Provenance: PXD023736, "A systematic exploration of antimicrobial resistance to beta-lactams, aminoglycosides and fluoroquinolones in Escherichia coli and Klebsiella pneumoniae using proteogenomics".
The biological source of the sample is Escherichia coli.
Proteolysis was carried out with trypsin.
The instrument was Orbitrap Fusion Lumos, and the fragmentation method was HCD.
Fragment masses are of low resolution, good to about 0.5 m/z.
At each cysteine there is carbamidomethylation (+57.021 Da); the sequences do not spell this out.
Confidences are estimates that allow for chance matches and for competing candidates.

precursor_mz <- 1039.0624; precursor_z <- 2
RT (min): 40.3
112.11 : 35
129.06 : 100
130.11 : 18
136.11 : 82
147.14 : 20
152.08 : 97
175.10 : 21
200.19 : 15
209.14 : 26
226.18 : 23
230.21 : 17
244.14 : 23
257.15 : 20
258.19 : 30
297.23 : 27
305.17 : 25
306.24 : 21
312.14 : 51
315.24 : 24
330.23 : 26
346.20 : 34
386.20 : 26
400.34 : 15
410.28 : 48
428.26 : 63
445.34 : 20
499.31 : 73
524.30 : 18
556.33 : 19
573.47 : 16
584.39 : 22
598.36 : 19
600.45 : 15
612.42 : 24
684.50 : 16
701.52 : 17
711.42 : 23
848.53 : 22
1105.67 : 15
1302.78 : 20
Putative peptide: ADKIAIVNM[Oxidation]GSLFQQVAQK [confident, 99%]
PTMs: oxidation on M9 | Molecular formula: C91H153N25O28S | Precursor mass error: +3.1 ppm | From protein: Chaperone protein Skp (skp, P0AEU9) | Species: Escherichia coli | Observed mass: 2076.110 Da
Ion assignments: 129.06 (y1-H2O), 147.14 (y1), 257.15 (y2-H2O), 258.19 (y2-NH3), 297.23 (b3-H2O), 315.24 (b3), 346.20 (y3), 400.34 (a4), 410.28 (b4-H2O), 428.26 (b4), 445.34 (y4), 499.31 (b5), 556.33 (y5-NH3), 573.47 (y5), 584.39 (a6), 612.42 (b6), 701.52 (y6), 711.42 (b7), 848.53 (y7), 1105.67 (y10)